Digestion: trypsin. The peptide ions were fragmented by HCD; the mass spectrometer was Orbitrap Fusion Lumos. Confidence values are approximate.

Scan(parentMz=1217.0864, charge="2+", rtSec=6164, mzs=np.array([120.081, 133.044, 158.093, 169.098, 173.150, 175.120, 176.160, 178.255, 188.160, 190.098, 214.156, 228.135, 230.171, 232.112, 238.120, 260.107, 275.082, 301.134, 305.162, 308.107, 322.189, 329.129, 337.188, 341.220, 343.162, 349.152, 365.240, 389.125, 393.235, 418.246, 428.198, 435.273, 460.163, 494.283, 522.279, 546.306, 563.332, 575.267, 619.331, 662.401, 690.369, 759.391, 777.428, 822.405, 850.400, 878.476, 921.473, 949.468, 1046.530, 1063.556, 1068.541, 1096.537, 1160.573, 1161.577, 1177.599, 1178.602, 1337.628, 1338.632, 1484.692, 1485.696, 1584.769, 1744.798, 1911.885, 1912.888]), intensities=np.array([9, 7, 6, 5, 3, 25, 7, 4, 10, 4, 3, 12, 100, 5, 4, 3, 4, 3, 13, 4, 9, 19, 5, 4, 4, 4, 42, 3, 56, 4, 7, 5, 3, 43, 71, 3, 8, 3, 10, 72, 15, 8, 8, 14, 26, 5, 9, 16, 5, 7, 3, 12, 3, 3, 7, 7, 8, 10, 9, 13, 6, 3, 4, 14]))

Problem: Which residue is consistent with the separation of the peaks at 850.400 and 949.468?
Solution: Observed 99.068, residue mass 99.068, matched to valine (V).

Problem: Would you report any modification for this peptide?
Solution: Affirmative: a TMT 6/10/11-plex tag on the N-terminus, carbamidomethylation on C5 and carbamidomethylation on C8.

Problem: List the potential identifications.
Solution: [TMT6plex]-YEPAC[Carbamidomethyl]VFC[Carbamidomethyl]NNATDVQIFR (high, 99%)

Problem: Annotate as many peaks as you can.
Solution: 120.081 = imm(F), 133.044 = imm(C(cam)), 158.093 = y1-NH3, 169.098 = PA internal, 175.120 = y1, 228.135 = VQ internal, 230.171 = whole tag, 232.112 = C[Carbamidomethyl]V-CO internal, 260.107 = C[Carbamidomethyl]V internal, 275.082 = C[Carbamidomethyl]N internal, 305.162 = y2-NH3, 308.107 = FC[Carbamidomethyl] internal, 322.189 = y2, 329.129 = PAC[Carbamidomethyl] internal, 341.220 = VQI internal, 343.162 = DVQ internal, 365.240 = a1, 389.125 = C[Carbamidomethyl]NN internal, 393.235 = b1, 418.246 = y3-NH3, 428.198 = PAC[Carbamidomethyl]V internal, 435.273 = y3, 460.163 = C[Carbamidomethyl]NNA internal, 494.283 = a2, 522.279 = b2, 546.306 = y4-NH3, 563.332 = y4, 575.267 = PAC[Carbamidomethyl]VF internal, 619.331 = b3, 662.401 = y5, 690.369 = b4, 777.428 = y6, 822.405 = a5, 850.400 = b5, 878.476 = y7, 921.473 = a6, 949.468 = b6, 1046.530 = y9-NH3, 1063.556 = y9, 1068.541 = a7, 1096.537 = b7, 1160.573 = y10-NH3, 1161.577 = y10-NH3+i, 1177.599 = y10, 1178.602 = y10+i, 1337.628 = y11, 1338.632 = y11+i, 1484.692 = y12, 1485.696 = y12+i, 1911.885 = y16

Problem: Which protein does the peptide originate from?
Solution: Transcriptional regulator, AbrB family (Dhaf_0065, B8FY29), residues 48 to 65.

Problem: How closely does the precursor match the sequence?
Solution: From the calculated m/z, 1217.0801, an error of +5.2 ppm follows.